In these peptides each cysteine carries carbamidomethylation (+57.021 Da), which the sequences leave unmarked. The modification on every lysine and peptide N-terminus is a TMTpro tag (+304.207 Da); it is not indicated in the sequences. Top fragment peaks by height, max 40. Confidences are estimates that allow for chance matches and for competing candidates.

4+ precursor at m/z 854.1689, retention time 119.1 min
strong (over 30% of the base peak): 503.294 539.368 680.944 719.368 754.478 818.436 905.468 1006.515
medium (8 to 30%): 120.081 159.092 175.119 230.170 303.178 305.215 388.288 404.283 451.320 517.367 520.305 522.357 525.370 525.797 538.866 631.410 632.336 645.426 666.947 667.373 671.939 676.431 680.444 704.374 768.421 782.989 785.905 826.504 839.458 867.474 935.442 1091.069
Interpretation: VLQKPSVFGSDS(ph)DDDETSVSESLQR
Conf.: fairly high
Could also be: VLQKPSVFGS(ph)DSDDDETSVSESLQR, very low
Localization is not certain.
PTMs: phosphorylation on S12
Precursor error: -2.0 ppm
Bond coverage: 17 of 24
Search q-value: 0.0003
Protein match: Nuclear speckle splicing regulatory protein 1 (Nsrp1, Q5NCR9)
Location: 22-46
Protein's organism: Mus musculus
Order not fixed by the main ion series: P5-S6, D11-E16, S22-L23
Assignments (best match): [(120.08, "immonium F"), (175.12, "y1+"), (303.18, "y2+"), (305.22, "whole tag"), (404.28, "b1+"), (503.29, "y4+"), (517.37, "b2+"), (539.37, "b4++"), (631.41, "b6++"), (632.34, "y5+"), (645.43, "b3+"), (671.94, "b7-H2O++"), (680.94, "b7++"), (719.37, "y6+"), (754.48, "b8++"), (782.99, "b9++"), (818.44, "y7+"), (826.50, "b10++"), (905.47, "y8+"), (1006.52, "y9+"), (1091.07, "b15-H3PO4++")]

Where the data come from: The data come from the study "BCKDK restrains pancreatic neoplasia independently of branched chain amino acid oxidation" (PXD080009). Sampled organism(s): Mus musculus. Pancreas ground under liquid nitrogen, lysed with SDC, S-trap tryptic digestion, TMTpro 16-plex labelling, Fe-NTA phosphopeptide enrichment, nanoLC Orbitrap Fusion Lumos with FAIMS, DDA hrMS2. Sample conditions: material: pancreas tissue; extract: phosphopeptide enrichment (Fe-NTA). Proteins were digested with trypsin. Note that the data were acquired on Orbitrap Fusion Lumos with HCD fragmentation.